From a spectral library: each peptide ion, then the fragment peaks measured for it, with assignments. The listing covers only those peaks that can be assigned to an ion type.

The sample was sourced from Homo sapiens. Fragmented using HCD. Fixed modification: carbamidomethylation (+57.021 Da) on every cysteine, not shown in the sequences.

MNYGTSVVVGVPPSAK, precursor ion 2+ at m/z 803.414
129.10 2 y1-H2O
130.09 2 y1-NH3
136.08 7 Y immonium
147.11 2 y1
157.10 2 int VG
195.11 1 int PP
218.15 2 y2
229.06 3 b2-NH3
246.09 13 b2
278.11 2 int NY
282.14 3 int PPS
305.18 2 y3
353.18 4 int PPSA
384.23 2 y4-H2O
402.23 10 y4
409.15 3 b3
481.27 18 y5-H2O
499.29 100 y5
598.35 6 y6
655.38 12 y7
754.44 11 y8
853.51 9 y9
Posterior probability: 0.99

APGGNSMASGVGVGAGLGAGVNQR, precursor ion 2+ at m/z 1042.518
141.10 8 a2
175.12 17 y1
303.18 7 y2
326.14 31 int PGGN
397.18 20 b5
413.18 6 int PGGNS
417.22 19 y3
466.20 6 b6-H2O
467.19 6 b6-NH3
573.31 34 y5
597.24 6 b7-H2O
598.23 13 b7-NH3
615.25 23 b7
644.34 17 y6
668.28 5 b8-H2O
669.27 6 b8-NH3
686.29 17 b8
701.37 54 y7
755.31 8 b9-H2O
814.45 7 y8
830.36 7 b10
871.47 44 y9
901.42 14 a11
929.41 29 b11
942.51 21 y10
969.42 6 b12-NH3
986.45 5 b12
999.53 98 y11
1006.99 24 y23²⁺
1033.51 20 precursor-H2O²⁺
1034.01 46 precursor-NH3²⁺
1085.51 19 b13
1098.60 19 y12
1155.62 100 y13
1254.68 19 y14
1311.72 47 y15
1398.74 51 y16
1469.79 41 y17
1600.79 5 y18
1687.87 14 y19
Posterior probability: 0.99